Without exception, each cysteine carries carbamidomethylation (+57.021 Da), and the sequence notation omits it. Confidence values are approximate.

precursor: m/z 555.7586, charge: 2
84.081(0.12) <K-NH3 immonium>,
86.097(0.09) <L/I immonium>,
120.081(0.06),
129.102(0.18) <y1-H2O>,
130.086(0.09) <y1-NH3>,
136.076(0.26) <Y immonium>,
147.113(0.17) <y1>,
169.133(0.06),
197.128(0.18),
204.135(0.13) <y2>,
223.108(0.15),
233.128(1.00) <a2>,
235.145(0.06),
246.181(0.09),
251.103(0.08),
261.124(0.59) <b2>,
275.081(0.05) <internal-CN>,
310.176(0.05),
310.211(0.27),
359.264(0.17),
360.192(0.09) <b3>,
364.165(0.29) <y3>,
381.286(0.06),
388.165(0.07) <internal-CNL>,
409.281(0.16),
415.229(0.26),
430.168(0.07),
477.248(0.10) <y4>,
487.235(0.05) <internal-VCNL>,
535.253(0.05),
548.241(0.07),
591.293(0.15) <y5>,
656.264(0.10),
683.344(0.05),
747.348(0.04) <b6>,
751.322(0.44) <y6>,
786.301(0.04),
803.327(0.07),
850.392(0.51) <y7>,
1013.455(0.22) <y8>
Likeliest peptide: PYVCNLCGK
Chance of being right: 95%
Not ruled out: n/a
PTMs: only the fixed ones | Monoisotopic mass: 1109.4998 Da | Precursor mass error: +2.6 ppm | Explained intensity: 69% | Bonds covered: 8 of 8 | Residues whose order the peaks leave open: none

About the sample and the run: The sample comes from Homo sapiens. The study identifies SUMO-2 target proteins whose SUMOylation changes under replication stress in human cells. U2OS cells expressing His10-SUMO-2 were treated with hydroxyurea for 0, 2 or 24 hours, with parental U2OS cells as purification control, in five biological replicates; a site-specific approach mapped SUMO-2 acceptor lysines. Recorded for this sample: strain: U2OS; extract: His10-SUMO-2 conjugate purification (denaturing). Proteolysis: trypsin. Fragmentation = HCD.